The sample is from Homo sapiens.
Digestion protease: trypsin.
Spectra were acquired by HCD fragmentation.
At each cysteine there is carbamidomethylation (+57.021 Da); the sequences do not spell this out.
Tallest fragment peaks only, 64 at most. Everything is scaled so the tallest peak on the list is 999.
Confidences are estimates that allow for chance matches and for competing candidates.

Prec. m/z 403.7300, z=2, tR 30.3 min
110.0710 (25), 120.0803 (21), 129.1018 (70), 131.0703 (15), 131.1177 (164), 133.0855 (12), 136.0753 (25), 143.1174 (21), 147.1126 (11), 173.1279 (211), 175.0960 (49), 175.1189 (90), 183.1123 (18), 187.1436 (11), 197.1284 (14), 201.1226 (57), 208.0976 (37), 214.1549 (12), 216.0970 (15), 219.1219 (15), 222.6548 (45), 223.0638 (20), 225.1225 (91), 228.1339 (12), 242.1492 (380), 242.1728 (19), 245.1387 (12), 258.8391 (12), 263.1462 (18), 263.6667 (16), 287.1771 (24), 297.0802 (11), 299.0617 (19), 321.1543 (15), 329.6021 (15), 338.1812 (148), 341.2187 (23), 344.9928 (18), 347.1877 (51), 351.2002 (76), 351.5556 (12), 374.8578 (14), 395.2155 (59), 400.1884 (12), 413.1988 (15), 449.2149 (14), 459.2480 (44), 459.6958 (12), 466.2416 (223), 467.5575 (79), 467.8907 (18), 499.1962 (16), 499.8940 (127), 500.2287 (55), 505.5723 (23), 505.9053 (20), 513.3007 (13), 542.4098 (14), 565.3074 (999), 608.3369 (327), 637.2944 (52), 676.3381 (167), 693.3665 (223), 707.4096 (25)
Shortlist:
#1 LQVQYR (99%)
Modifications: none
Elemental formula: C36H59N11O10
Theoretical neutral mass: 805.4446 Da
Precursor mass error: +1.0 ppm
Share of listed intensity explained: 56%
Fragment matches: 175.1189 -> y(1); 338.1812 -> y(2); 466.2416 -> y(3); 565.3074 -> y(4); 693.3665 -> y(5); 347.1877 -> y(5)²⁺; 242.1492 -> b(2); 341.2187 -> b(3); 321.1543 -> y(2)-NH3; 449.2149 -> y(3)-NH3; 676.3381 -> y(5)-NH3; 225.1225 -> b(2)-NH3; 214.1549 -> a(2); 395.2155 -> prec-NH3²⁺; 228.1339 -> int QV; 136.0753 -> immonium Y